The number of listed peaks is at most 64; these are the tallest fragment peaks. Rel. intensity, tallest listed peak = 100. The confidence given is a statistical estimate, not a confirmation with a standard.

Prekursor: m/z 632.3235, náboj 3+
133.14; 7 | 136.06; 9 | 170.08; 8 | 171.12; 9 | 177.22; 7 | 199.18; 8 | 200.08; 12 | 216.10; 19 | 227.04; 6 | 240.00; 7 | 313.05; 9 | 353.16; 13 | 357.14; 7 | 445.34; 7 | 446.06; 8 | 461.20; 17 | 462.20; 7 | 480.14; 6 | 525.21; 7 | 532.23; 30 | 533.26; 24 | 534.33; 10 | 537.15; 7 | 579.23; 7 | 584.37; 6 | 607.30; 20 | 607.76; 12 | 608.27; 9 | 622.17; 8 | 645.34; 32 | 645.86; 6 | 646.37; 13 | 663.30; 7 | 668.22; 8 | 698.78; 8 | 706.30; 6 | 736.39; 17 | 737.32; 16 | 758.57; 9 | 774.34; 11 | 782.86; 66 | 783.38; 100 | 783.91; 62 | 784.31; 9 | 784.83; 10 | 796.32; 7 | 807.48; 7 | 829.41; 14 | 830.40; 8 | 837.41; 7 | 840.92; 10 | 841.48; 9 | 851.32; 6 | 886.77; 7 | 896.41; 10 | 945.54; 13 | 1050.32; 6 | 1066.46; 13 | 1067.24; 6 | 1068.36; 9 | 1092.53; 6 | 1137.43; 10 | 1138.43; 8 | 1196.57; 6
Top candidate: NTDPAAIVFDAILAAQSR + a sodium ion in place of a proton (+21.982 Da) (site open)
Confidence in the match: 90%
Protein's organism: Trichodesmium erythraeum
Fragment annotation:
b(2)	216.10
b(3)-H2O	313.05
y(4)	461.20
y(4) isotope	462.20
y(5)	532.23
y(11)++	607.30
y(6)	645.34
y(12)++	663.30
y(13)++	698.78
y(7)	758.57
y(15)++	783.38
y(8)	829.41
y(8) isotope	830.40
y(16)++	840.92
b(10)	1066.46
b(11)	1137.43
b(11) isotope	1138.43

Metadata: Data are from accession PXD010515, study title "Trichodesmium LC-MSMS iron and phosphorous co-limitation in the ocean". Organism: Trichodesmium erythraeum IMS101. Recorded for this sample: strain: IMS101. Peptides were produced with trypsin as the protease. Spectrometer: Orbitrap Fusion. Fragment m/z values are accurate only to about 0.5.